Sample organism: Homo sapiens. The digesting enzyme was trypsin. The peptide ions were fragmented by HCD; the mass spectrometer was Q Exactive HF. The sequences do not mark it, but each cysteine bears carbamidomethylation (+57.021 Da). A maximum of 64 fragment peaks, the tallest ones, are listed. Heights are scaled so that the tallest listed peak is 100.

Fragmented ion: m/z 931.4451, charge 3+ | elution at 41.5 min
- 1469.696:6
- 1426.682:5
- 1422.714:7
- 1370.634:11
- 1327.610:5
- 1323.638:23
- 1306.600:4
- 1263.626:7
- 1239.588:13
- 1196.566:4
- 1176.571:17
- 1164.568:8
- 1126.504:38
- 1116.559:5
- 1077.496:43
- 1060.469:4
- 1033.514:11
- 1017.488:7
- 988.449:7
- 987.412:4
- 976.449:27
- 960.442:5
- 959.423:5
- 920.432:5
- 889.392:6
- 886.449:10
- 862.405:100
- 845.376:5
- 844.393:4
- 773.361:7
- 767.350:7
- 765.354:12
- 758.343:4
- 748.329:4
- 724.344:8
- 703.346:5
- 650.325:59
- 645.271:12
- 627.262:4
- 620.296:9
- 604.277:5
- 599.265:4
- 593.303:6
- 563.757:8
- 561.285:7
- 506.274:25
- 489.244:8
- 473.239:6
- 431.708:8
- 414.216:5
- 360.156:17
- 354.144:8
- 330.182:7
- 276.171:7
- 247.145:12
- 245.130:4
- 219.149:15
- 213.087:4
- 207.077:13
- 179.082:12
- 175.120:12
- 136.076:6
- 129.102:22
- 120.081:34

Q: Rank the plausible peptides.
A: (+43.01)-YFKPGMPFDLMVFVTNPDGSPAYR, probable, 85%; or none of these, outside chance, 15%

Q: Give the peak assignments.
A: 120.081 immonium F; 136.076 immonium Y; 175.120 y1+; 179.082 a1+; 207.077 b1+; 213.087 internal PD; 219.149 internal VF-CO; 245.130 y4-NH3++; 247.145 internal VF; 276.171 internal FK; 354.144 b2+; 360.156 internal PFD; 414.216 internal KPGM; 431.708 y8++; 473.239 internal PFDL; 489.244 y4-NH3+; 506.274 y4+; 561.285 b4-H2O+; 563.757 b9++; 593.303 y5+; 604.277 internal PFDLM; 620.296 b10++; 645.271 internal PGMPFD; 650.325 y6+; 703.346 y13-NH3++; 748.329 y7-NH3+; 765.354 y7+; 767.350 b6+; 844.393 y8-H2O+; 845.376 y8-NH3+; 862.405 y8+; 959.423 y9-NH3+; 976.449 y9+; 1060.469 y10-NH3+; 1077.496 y10+; 1126.504 b9+; 1176.571 y11+; 1239.588 b10+; 1306.600 y12-NH3+; 1323.638 y12+; 1370.634 b11+; 1422.714 y13+; 1469.696 b12+

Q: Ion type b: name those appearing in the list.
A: b1, b2, b6, b9, b10, b11 and b12.

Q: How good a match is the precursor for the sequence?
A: The computed m/z is 931.4452; the error is therefore -0.1 ppm.